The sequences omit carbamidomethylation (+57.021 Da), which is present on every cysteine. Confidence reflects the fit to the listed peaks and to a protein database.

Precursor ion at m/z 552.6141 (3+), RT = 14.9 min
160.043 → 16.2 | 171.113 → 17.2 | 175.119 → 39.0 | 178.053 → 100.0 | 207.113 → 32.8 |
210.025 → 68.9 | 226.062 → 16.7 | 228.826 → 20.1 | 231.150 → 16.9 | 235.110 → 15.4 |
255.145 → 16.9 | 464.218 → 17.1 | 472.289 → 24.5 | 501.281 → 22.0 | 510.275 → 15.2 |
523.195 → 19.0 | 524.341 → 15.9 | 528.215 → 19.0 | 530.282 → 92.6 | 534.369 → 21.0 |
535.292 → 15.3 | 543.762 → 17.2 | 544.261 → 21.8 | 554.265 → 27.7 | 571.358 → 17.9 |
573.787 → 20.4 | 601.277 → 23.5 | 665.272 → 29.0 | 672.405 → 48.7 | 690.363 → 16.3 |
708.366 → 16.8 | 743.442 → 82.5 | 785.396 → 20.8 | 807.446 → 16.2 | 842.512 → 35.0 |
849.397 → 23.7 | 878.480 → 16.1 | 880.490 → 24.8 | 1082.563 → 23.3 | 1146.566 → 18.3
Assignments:
  528.215 y(4)+
  665.272 y(5)+ +H
  849.397 y(7)+ +AL
  1146.566 y(10)+ +PTV
  573.787 y(10)++
  510.275 b(4)+
  708.366 b(6)+ +PT
  807.446 b(7)+ +V
  878.480 b(8)+ +A
  464.218 y(4)-CH4SO+
  601.277 y(5)-CH4SO+
  785.396 y(7)-CH4SO+
  1082.563 y(10)-CH4SO+
  690.363 b(6)-H2O+
Putative IDs:
1) KFSFPTVALHSM[+15.9949]M[+15.9949]K (confidence 0.90)
Monoisotopic mass: 1654.8211 Da
Precursor error: -0.4 ppm
Intensity explained: 25%
Bond coverage: 6 of 13
Organism: Homo sapiens
Neutral mass: 1654.820 Da

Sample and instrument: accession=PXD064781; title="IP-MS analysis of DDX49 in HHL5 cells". Species sampled: Homo sapiens. The sample: strain: HHL5; material: hepatocyte cell line cells; treatment: oleic acid/palmitic acid; time: 24 h; extract: anti-Flag immunoprecipitation, SDS-PAGE lane. Peptides were produced with trypsin as the protease. Acquisition: HCD on Orbitrap Exploris 480.